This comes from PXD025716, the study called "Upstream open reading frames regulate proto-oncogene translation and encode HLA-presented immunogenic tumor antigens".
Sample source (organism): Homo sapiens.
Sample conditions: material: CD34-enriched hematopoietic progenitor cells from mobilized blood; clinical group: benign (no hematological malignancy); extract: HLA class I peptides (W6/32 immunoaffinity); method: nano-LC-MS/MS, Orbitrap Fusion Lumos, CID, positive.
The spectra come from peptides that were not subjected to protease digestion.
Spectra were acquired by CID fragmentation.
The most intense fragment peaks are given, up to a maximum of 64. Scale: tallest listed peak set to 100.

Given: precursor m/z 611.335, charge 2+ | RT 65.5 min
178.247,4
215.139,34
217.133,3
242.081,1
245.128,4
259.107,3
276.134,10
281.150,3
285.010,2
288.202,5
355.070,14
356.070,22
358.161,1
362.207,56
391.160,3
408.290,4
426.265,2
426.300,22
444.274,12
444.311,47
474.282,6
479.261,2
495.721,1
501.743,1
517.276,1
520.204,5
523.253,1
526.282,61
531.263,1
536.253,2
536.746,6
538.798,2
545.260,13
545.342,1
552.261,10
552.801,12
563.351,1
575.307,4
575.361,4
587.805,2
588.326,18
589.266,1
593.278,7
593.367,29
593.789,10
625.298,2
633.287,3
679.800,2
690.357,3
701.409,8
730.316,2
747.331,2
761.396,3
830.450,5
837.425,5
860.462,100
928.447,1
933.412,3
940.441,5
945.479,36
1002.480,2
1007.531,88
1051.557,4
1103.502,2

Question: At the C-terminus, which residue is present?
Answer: It is valine (V).

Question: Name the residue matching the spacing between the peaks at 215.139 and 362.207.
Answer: Difference 147.068, in line with phenylalanine (F) (residue mass 147.068).

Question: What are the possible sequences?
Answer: GLPENHIVFPV
Est. probability: 0.99

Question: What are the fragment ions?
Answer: {"215.139": "y_2", "217.133": "FP-CO internal", "245.128": "FP internal", "362.207": "y_3", "517.276": "y_9-H2O²⁺", "526.282": "y_9²⁺", "552.801": "b_10²⁺", "690.357": "PENHIV internal", "761.396": "b_7", "860.462": "b_8", "1007.531": "b_9", "1051.557": "y_9"}
Probably co-isolated: FQDEINWRL/2 at m/z 610.81, with b_2 276.134, y_2 288.202, b_3 391.160, y_3 474.282, b_4 520.204, y_4 588.326, b_5 633.287, y_5 701.409, b_6 747.331, y_6 830.450, b_7 933.412, y_7 945.479